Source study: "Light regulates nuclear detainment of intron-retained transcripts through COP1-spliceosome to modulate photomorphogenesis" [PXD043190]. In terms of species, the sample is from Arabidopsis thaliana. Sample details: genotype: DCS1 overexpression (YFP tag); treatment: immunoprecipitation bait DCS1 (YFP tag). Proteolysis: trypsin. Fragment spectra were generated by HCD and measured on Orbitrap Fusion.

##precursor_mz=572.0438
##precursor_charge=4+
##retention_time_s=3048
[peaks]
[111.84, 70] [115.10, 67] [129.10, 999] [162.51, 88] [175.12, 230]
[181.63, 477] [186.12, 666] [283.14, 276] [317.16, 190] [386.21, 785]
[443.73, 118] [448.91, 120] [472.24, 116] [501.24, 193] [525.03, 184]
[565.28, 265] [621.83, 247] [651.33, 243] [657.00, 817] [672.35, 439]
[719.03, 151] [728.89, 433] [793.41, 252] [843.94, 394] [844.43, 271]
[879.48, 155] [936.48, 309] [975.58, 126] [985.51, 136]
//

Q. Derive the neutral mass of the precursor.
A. The neutral mass is 2284.146 Da, from (m/z − 1.00728) × 4.

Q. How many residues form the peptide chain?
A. Its length is 20 residues.

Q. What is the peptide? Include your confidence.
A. MGKPGQTEITLKDDLPDRDR
Confidence: 0.99
Close rivals: none in contention

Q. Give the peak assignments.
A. 175.12 [y1]; 186.12 [int. GK]; 283.14 [int. PGQ]; 317.16 [b3]; 386.21 [y6²⁺]; 443.73 [y7²⁺]; 472.24 [int. QTEI]; 501.24 [y8²⁺]; 525.03 [y18⁴⁺]; 565.28 [y9²⁺]; 621.83 [y10²⁺]; 657.00 [y17³⁺]; 672.35 [y11²⁺]; 728.89 [y12²⁺]; 793.41 [y13²⁺]; 843.94 [y14²⁺]; 936.48 [y16²⁺]